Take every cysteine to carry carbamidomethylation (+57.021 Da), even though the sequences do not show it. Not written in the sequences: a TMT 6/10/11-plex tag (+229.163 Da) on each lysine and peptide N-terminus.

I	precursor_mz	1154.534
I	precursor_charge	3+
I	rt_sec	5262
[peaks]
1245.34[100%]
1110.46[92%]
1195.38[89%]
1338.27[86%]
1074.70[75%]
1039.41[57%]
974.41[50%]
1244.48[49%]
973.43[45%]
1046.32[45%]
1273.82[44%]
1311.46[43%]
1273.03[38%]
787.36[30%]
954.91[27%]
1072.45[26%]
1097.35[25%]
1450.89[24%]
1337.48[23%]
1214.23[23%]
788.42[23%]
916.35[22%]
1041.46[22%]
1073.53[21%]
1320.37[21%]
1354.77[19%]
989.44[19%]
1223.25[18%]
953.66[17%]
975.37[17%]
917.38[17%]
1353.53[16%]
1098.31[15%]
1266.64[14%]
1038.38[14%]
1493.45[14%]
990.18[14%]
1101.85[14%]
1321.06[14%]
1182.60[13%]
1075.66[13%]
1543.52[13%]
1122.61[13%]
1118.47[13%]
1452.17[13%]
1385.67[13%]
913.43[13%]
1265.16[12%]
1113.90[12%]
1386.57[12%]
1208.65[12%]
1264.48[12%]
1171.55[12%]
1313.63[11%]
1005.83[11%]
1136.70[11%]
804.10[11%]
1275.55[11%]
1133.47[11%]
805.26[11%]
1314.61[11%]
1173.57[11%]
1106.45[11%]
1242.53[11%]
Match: NSM(+15.99)TFSGPVEDMFGYTVQQYENEEGK
Certainty: 60%
Lower-ranked matches: -
Neutral mass: 3460.580 Da
Labelled peaks: [(913.43, "b(6)"), (954.91, "b(15)++"), (1046.32, "b(17)-H2O++"), (1097.35, "y(7)"), (1098.31, "y(7) isotope"), (1264.48, "b(20)++"), (1353.53, "y(9)"), (1450.89, "b(23)++")]

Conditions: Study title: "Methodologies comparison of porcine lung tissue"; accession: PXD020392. Origin (species): Sus scrofa domesticus. Experimental condition: material: lung tissue; tmt mix: control and hydrogen sulfide inhalation lung samples; fraction: fraction 4. The peptides result from digestion with trypsin. Instrument: Orbitrap Fusion Lumos, CID. Fragment m/z values are accurate only to about 0.5.